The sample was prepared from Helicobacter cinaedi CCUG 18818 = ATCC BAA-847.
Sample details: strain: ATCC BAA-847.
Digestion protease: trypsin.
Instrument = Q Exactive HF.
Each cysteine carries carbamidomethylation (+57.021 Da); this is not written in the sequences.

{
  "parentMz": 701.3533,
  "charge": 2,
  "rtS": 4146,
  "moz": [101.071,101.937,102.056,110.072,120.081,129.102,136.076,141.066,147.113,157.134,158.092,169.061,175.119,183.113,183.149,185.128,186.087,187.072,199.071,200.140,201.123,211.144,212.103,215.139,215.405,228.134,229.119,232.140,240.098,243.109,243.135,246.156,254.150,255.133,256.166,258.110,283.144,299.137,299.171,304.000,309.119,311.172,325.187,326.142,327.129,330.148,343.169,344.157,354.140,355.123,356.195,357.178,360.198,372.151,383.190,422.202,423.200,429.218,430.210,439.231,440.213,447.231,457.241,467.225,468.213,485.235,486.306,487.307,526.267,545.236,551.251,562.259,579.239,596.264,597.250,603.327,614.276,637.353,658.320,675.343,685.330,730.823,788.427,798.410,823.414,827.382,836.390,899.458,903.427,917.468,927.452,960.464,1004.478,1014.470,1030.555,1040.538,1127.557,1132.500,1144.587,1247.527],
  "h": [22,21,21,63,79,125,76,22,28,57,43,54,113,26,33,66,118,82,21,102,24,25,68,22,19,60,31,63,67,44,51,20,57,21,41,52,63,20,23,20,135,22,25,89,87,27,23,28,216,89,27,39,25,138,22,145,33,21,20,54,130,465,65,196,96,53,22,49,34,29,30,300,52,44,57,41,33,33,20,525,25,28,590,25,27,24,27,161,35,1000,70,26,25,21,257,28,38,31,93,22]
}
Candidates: {"EGANIEIIDSQGR": "firm, 99%"}
PTMs: none
Calculated mass: 1400.6896 Da
Share of listed intensity explained: 70%
From protein: Glutathionespermidine synthetase (ygiC, A0AAI8MIC8)
Protein positions: 314-326
Taxon: Helicobacter cinaedi
Stretches of unproven order: E1-G2
Assigned peaks:
  101.071 imm Q
  102.056 a1
  158.092 y1-NH3
  169.061 b2-H2O
  175.119 y1
  186.087 internal AN
  187.072 b2
  200.140 internal NI-CO
  201.123 internal ID-CO
  215.139 internal IE-CO
  228.134 internal NI
  229.119 internal ID
  232.140 y2
  240.098 b3-H2O
  243.109 internal GAN
  243.135 internal IE
  258.110 b3
  299.171 internal ANI
  343.169 y3-NH3
  344.157 a4
  354.140 b4-H2O
  355.123 b4-NH3
  356.195 internal GANI
  357.178 internal NIE
  360.198 y3
  372.151 b4
  429.218 y4-H2O
  430.210 y4-NH3
  447.231 y4
  457.241 a5
  467.225 b5-H2O
  468.213 b5-NH3
  485.235 b5
  545.236 y5-NH3
  562.259 y5
  596.264 b6-H2O
  597.250 b6-NH3
  614.276 b6
  658.320 y6-NH3
  675.343 y6
  788.427 y7
  823.414 b8-NH3
  899.458 y8-H2O
  917.468 y8
  1030.555 y9
  1127.557 y10-NH3
  1144.587 y10